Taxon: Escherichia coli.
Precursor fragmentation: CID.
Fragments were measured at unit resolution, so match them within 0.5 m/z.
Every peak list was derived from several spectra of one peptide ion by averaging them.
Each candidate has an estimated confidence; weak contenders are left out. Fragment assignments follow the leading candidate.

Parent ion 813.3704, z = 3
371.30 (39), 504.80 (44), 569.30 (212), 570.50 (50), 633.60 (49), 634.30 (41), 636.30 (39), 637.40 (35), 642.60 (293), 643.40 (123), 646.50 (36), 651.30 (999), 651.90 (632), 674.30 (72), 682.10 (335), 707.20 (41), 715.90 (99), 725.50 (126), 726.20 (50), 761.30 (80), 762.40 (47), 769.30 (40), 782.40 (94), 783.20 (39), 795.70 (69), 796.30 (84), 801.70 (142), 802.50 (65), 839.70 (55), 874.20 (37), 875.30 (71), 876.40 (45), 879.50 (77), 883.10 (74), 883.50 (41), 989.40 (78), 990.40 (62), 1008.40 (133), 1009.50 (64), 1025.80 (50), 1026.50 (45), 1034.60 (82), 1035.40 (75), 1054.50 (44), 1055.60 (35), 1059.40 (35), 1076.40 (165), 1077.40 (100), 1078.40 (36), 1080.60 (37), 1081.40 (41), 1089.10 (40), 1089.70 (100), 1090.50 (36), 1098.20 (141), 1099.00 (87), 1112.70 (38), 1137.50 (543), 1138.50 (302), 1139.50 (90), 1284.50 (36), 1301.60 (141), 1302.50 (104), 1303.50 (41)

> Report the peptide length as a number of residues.
Residue count: 24.

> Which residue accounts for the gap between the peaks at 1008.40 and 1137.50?
The gap is 129.10, which matches glutamate (E), residue mass 129.04.

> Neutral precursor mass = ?
A neutral mass of 2437.089 Da follows from (m/z − 1.00728) × 3.

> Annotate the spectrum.
674.30 (y7), 761.30 (y8), 875.30 (y9), 989.40 (y10), 1076.40 (y11), 1301.60 (y14), 651.30 (y14++), 715.90 (y15++), 1034.60 (y21++), 1112.70 (y22++), 636.30 (b6), 879.50 (b8), 1008.40 (b9), 504.80 (b9++), 1137.50 (b10), 569.30 (b10++), 646.50 (b12++), 682.10 (b13++), 725.50 (b14++), 782.40 (b15++), 883.10 (b17++), 1054.50 (b21++), 1098.20 (b22++), 1059.40 (y11-NH3), 1284.50 (y14-NH3), 762.40 (y8 isotope), 876.40 (y9 isotope), 1009.50 (b9 isotope), 1077.40 (y11 isotope), 1138.50 (b10 isotope), 1302.50 (y14 isotope)

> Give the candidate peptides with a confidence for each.
DVRPPAGWEEPGASNNSGDNGSPK
Match confidence: high

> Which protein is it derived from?
ATP-dependent zinc metalloprotease FtsH (ftsH, P0AAI3), residues 597 to 620.

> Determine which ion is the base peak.
At m/z 651.30 the ion is y14++, which denotes the last 14 residues (PGASNNSGDNGSPK), charge 2+.